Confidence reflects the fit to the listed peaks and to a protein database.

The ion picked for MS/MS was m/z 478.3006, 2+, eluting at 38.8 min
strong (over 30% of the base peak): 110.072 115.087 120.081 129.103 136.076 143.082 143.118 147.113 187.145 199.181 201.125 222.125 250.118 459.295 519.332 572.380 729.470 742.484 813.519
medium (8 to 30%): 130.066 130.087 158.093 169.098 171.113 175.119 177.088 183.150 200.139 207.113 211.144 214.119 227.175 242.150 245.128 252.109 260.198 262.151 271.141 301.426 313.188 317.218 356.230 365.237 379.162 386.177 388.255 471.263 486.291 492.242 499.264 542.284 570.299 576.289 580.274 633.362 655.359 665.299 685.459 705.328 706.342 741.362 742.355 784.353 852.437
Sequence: AAAGLLAAGLK - 99%
Modifications: none
Calculated monoisotopic mass: 954.5862 Da
Bond coverage: 9 of 10
Source protein: Medium-chain acyl-CoA ligase ACSF2, mitochondrial (acsf2, Q0P4F7)
Protein's organism: Danio rerio
Stretches of unproven order: none
Peak identities: 143.08: b2 | 742.48: y8 | 813.52: y9 | 115.09: a2 | 572.38: y6 | 129.10: y1-H2O | 459.30: y5 | 147.11: y1 | 260.20: y2 | 388.26: y4 | 130.09: y1-NH3 | 317.22: y3 | 685.46: y7 | 214.12: b3 | 242.15: AGL internal | 313.19: AAGL internal | 271.14: b4

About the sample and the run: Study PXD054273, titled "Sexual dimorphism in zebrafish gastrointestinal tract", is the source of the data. Source organism: Danio rerio. Experimental condition: material: gastrointestinal tract. Protein digestion was performed with trypsin. Acquisition details: instrument Q Exactive HF, fragmentation HCD.